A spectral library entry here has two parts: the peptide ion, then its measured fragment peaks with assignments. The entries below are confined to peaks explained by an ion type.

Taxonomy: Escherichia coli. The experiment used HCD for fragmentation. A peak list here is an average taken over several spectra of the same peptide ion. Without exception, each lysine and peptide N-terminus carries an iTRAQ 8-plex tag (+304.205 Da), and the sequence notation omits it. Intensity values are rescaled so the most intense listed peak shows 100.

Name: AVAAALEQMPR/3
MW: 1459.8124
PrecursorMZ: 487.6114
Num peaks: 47
101.072 11 imm Q
102.056 12 imm E
104.054 8 imm M
143.083 10 internal AA
143.120 2 internal VA-CO
157.110 2 y1-H2O+
157.135 16 internal AL-CO
158.094 9 y1-NH3+
171.114 2 internal VA
175.120 32 y1+
185.130 7 internal AL
214.121 4 internal AAA
215.141 10 internal LE-CO
240.100 11 internal EQ-H2O
242.152 1 internal VAA
243.136 9 internal LE
254.163 2 y2-H2O+
255.147 54 y2-NH3+
258.111 11 internal EQ
272.174 41 y2+
305.212 12 whole tag
314.174 2 internal ALE
348.255 8 a1+
371.195 7 internal LEQ
376.250 100 b1+
386.188 7 y3-NH3+
403.216 16 y3+
442.234 1 internal ALEQ
447.324 12 a2+
475.319 75 b2+
513.265 6 y4-H2O+
514.250 9 y4-NH3+
518.361 5 a3+
531.276 40 y4+
546.357 79 b3+
589.400 4 a4+
617.395 51 b4+
642.308 9 y5-H2O+
643.302 5 y5-H2O+ 13C
660.320 52 y5+
660.432 3 a5+
688.433 31 b5+
773.404 27 y6+
801.515 3 b6+
844.441 17 y7+
915.479 9 y8+
986.518 5 y9+
Match confidence: firm, 99%